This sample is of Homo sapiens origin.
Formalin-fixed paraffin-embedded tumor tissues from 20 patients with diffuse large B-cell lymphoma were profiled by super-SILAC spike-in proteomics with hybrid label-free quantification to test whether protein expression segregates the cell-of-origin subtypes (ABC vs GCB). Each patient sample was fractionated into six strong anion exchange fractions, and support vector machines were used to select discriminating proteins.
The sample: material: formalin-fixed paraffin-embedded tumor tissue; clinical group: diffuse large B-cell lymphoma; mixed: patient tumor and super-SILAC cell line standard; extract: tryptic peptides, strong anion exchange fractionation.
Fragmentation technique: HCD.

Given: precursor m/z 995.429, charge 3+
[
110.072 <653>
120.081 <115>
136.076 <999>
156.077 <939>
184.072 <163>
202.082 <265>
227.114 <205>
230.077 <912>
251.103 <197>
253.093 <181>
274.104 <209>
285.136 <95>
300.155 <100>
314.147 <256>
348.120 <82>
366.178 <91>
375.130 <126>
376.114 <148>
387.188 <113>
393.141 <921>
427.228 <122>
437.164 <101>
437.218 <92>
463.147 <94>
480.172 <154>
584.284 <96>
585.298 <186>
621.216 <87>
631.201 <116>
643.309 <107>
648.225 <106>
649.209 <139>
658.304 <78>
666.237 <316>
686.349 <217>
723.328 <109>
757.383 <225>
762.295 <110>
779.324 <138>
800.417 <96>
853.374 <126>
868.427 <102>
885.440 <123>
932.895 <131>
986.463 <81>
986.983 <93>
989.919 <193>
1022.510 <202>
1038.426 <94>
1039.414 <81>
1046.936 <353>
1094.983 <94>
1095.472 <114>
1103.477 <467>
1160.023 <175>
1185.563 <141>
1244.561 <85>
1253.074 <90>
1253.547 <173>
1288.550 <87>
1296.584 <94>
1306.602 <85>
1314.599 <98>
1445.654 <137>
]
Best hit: NDYSGEILNNC(cam)C(cam)VMEYHQATGTLSAH (confidence 0.99)
Protein match: Signal transducer and activator of transcription 5B (STAT5B, P51692); Protein positions: 390-415; Protein's organism: Homo sapiens; Neutral mass: 2983.265 Da
Fragment annotation:
110.07	imm(H)
136.08	imm(Y)
156.08	y1
202.08	a2
227.11	y2
230.08	b2
251.10	int. YS
274.10	int. SGE
300.16	int. GEI
314.15	y3
375.13	b3-H2O
376.11	b3-NH3
387.19	int. SGEI
393.14	b3
427.23	y4
437.16	int. YSGE
463.15	b4-NH3
480.17	b4
584.28	y11-H2O++
585.30	y6
648.23	b6-H2O
649.21	b6-NH3
666.24	b6
686.35	y7
723.33	y13++
757.38	y8
762.30	b7-NH3
779.32	b7
868.43	y9-NH3
885.44	y9
932.90	y16++
989.92	y17++
1022.51	y10
1038.43	y18-NH3++
1046.94	y18++
1094.98	y19-NH3++
1103.48	y19++
1160.02	y20++
1185.56	y11
1296.58	y23++
1314.60	y12
1445.65	y13